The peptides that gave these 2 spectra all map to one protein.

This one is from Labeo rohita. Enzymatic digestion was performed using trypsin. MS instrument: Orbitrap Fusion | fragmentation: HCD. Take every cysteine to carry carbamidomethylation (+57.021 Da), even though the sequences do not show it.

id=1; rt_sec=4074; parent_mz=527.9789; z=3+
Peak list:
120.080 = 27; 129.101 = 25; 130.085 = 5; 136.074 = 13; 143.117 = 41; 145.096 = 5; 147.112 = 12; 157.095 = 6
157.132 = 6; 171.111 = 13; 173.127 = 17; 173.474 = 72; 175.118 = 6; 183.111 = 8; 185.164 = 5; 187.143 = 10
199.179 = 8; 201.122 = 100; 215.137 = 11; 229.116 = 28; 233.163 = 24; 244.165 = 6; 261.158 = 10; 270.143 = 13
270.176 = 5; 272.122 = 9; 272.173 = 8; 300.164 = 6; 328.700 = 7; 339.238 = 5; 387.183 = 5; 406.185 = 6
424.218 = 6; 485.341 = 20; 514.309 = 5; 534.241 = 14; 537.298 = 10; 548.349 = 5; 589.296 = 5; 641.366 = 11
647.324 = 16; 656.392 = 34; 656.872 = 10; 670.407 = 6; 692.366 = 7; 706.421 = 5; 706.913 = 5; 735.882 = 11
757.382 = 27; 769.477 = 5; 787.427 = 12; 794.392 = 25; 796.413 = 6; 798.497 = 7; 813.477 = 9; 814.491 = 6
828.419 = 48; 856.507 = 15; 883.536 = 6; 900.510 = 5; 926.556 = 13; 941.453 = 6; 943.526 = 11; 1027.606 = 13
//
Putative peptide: GLVGDITLDNVPLKK
ID confidence: near certain, 99%
Not ruled out: none found
What each peak is: y1-18 = 129.101, y1-17 = 130.085, a2 = 143.117, y1 = 147.112, b2 = 171.111, b3 = 270.176, b5-18 = 424.218, y4 = 485.341, y9^2 = 514.309, b6-18 = 537.298, y12^2 = 656.872, y7 = 813.477, y8 = 926.556, y9 = 1027.606

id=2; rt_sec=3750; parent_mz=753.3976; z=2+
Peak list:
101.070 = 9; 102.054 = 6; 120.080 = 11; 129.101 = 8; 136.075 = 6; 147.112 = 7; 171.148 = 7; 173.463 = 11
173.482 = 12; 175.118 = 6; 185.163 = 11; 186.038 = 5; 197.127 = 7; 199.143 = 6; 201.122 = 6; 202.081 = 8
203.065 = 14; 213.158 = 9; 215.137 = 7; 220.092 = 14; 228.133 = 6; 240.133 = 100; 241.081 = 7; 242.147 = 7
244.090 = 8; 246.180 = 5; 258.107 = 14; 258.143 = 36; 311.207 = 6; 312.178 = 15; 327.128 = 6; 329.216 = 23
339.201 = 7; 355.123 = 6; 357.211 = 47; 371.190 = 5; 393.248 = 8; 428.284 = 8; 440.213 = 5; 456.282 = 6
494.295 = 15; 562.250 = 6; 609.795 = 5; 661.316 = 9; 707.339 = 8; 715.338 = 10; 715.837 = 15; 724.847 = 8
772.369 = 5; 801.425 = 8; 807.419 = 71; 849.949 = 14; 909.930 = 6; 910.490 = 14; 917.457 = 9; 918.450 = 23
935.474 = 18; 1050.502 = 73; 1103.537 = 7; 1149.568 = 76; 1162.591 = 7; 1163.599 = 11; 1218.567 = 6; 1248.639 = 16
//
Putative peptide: GSLVVDQPTDTFVK
ID confidence: near certain, 99%
Not ruled out: none found
What each peak is: imm. Q = 101.070, imm. F = 120.080, y1-18 = 129.101, y1 = 147.112, internal VV-28 = 171.148, internal LV-28 = 185.163, internal VV = 199.143, internal SL = 201.122, internal LV = 213.158, b3-18 = 240.133, internal DQ = 244.090, y2 = 246.180, b3 = 258.143, a4 = 329.216, b4-18 = 339.201, b4 = 357.211, y3 = 393.248, a5 = 428.284, internal VDQP = 440.213, b5 = 456.282, y4 = 494.295, internal PTDTF = 562.250, internal PTDTFV = 661.316, y7 = 807.419, y8-17 = 918.450, y8 = 935.474, y9 = 1050.502, y10 = 1149.568, y11 = 1248.639

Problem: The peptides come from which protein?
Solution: Beta-galactosidase (H4Q32_014263, A0ABQ8LTD1).